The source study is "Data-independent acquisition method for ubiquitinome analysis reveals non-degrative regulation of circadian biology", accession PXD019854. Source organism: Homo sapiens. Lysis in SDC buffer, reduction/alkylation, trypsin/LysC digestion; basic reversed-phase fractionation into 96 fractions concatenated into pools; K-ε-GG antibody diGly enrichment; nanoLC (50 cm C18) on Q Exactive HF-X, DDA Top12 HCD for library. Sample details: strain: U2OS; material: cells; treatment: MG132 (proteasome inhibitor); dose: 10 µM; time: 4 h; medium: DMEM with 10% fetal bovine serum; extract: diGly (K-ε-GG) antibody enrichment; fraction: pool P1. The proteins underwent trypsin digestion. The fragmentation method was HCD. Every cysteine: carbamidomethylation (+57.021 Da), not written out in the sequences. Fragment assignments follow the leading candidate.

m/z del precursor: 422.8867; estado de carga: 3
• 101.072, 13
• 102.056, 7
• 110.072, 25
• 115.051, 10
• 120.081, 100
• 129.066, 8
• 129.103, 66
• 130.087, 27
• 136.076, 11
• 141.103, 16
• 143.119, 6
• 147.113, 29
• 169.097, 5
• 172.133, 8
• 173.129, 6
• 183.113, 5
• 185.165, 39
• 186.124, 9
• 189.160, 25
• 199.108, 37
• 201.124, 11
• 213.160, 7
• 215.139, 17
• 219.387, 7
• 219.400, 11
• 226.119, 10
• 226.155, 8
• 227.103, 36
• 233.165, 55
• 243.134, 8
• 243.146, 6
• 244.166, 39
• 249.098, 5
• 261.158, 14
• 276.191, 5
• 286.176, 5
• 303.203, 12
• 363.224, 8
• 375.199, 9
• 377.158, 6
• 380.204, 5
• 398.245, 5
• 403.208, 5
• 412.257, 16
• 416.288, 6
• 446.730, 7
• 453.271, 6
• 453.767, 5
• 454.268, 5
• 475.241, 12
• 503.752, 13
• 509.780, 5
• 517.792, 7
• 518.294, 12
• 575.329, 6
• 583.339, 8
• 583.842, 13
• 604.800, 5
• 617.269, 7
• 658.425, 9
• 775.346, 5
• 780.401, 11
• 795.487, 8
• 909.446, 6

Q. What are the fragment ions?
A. 147.113 [y1+ +K]; 375.199 [y3+ +NN]; 780.401 [y5+ +YK[GG]]; 909.446 [y6+ +E]; 261.158 [b2+ +LF]; 446.730 [b6++]; 503.752 [b7++ +N]; 129.103 [y1-H2O+]; 130.087 [y1-NH3+]; 243.146 [b2-H2O+]; 233.165 [a2+]; 102.056 [immonium E]; 120.081 [immonium F]; 136.076 [immonium Y]

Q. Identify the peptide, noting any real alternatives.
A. LFPEYK[GG]NNK
Confidence in the match: 99%
Other contenders: none in contention

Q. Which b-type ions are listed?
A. b2, b6 and b7.